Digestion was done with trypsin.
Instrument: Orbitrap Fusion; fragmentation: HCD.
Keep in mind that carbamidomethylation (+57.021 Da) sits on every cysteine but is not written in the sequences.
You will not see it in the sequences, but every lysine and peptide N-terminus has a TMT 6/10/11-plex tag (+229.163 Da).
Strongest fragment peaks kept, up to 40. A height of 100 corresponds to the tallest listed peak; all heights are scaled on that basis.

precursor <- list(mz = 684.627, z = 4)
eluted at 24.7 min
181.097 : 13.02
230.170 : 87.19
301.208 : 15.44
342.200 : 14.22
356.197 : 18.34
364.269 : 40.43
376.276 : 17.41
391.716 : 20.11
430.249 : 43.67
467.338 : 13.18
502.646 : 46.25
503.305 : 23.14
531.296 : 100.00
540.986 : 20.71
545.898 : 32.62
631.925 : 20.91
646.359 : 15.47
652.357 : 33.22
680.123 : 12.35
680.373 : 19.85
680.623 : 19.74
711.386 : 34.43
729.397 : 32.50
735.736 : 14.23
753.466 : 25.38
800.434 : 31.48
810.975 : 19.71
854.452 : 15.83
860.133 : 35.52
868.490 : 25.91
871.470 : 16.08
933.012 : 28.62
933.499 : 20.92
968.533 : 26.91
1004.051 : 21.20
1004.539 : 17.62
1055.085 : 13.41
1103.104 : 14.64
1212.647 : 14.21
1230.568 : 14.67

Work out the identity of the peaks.
y_1 (376.276), y_3++ (545.898), y_3+++ (364.269), y_5++ (631.925), y_7++ (753.466), y_7+++ (502.646), y_8++ (810.975), y_8+++ (540.986), y_9++ (868.490), y_10++ (933.012), y_11++ (968.533), y_12++ (1004.051), y_14++ (1103.104), y_14+++ (735.736), b_1 (301.208), b_2 (430.249), b_3 (531.296), b_5 (729.397), b_6 (800.434), b_7 (871.470), b_10 (1230.568), b_5-H2O (711.386), a_3 (503.305), precursor-H2O++++ (680.123), precursor-NH3++++ (680.373), intact tag (230.170), precursor-NH3++++ isotope (680.623)

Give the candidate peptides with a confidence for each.
AETPTAAEDDNEGDKKK
Confidence: 0.99

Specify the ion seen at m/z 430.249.
At m/z 430.249 the ion is b_2, which denotes the first 2 residues (AE), charge 1+.